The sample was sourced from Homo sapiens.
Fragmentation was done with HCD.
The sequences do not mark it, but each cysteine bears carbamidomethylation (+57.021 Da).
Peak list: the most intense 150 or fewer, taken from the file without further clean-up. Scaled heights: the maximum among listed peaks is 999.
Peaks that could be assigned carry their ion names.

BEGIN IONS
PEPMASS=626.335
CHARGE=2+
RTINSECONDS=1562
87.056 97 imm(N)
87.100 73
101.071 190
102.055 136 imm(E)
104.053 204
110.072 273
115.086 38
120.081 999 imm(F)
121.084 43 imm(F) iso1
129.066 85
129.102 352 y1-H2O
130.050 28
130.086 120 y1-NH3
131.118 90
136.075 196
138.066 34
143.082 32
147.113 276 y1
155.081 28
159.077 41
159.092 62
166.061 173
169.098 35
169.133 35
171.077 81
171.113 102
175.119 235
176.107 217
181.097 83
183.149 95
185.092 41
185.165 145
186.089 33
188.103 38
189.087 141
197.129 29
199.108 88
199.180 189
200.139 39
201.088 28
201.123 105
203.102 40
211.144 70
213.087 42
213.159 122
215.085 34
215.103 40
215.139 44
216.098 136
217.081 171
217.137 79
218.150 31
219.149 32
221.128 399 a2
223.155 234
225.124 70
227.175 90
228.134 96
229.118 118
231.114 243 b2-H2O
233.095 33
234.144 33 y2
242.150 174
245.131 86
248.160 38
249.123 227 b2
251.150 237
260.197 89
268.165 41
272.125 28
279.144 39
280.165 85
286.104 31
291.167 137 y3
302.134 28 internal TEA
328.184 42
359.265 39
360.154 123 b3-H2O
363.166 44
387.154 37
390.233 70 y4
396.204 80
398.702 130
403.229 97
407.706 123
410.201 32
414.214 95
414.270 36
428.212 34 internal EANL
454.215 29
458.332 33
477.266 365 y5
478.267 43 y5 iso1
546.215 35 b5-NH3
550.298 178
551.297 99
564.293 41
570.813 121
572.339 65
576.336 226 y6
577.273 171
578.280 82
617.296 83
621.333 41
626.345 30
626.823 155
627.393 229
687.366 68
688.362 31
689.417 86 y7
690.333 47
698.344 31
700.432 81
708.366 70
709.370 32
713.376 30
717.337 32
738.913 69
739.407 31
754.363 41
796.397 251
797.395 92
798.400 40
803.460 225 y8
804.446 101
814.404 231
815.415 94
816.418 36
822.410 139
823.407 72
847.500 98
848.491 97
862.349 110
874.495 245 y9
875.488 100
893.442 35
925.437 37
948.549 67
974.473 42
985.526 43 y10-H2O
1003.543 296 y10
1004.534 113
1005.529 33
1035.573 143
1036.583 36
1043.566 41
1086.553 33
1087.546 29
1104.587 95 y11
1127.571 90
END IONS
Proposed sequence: FTEANLVSVGSK (confidence 99%)
Elemental formula: C55H90N14O19
From protein: Midasin (MDN1, Q9NU22)
Neutral mass: 1250.655 Da
Stretches of unproven order: none